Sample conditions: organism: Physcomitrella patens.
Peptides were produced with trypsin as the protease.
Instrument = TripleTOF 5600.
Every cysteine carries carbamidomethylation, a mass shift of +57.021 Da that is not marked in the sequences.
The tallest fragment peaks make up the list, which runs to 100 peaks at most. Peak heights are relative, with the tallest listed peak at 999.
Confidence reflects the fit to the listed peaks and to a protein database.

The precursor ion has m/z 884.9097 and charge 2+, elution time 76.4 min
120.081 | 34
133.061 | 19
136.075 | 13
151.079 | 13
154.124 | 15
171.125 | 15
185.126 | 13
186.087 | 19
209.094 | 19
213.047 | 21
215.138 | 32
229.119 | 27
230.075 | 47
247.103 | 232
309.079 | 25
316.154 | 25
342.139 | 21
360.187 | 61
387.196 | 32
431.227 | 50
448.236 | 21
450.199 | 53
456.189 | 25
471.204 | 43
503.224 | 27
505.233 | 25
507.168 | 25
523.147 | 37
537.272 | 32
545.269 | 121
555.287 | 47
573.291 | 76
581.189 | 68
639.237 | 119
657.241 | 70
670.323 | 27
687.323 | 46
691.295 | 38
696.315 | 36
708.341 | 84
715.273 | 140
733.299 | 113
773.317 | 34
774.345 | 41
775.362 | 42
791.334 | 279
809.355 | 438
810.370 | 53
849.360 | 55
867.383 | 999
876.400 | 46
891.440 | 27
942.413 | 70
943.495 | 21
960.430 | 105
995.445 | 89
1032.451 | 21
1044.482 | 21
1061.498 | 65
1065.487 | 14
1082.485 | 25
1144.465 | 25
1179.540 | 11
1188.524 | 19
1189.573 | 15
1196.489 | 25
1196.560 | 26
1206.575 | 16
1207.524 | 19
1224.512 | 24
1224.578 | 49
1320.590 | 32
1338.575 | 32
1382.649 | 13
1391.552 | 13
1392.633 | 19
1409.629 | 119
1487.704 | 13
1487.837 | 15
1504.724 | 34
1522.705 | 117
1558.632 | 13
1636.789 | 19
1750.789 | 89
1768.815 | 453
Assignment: ASIDSVNSWTYNAINN 0.99
Calculated mass: 1767.8064 Da
Share of listed intensity explained: 37%
Bonds covered: 11 of 15
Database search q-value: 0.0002
Peptide ends: one end was not made by the enzyme
Residues whose order the peaks leave open: A1-D4, S5-V6
Annotation: 133.06 (y1+ +N), 247.10 (y2+ +N), 360.19 (y3+ +I), 431.23 (y4+ +A), 545.27 (y5+ +N), 708.34 (y6+ +Y), 995.45 (y8+ +WT), 1082.49 (y9+ +S), 1382.65 (y12+ +SVN), 573.29 (b6+), 687.32 (b7+ +N), 960.43 (b9+ +SW), 1061.50 (b10+ +T), 1338.58 (b12+ +YN), 1409.63 (b13+ +A), 1522.71 (b14+ +I), 1636.79 (b15+ +N), 230.08 (y2-NH3+), 691.30 (y6-NH3+), 555.29 (b6-H2O+), 1044.48 (b10-NH3+), 1207.52 (b11-NH3+), 1320.59 (b12-H2O+), 1392.63 (b13-NH3+), 1504.72 (b14-H2O+), 876.40 (p-NH3++), 1768.82 (p+), 450.20 (internal TYNA), 136.08 (Y immonium)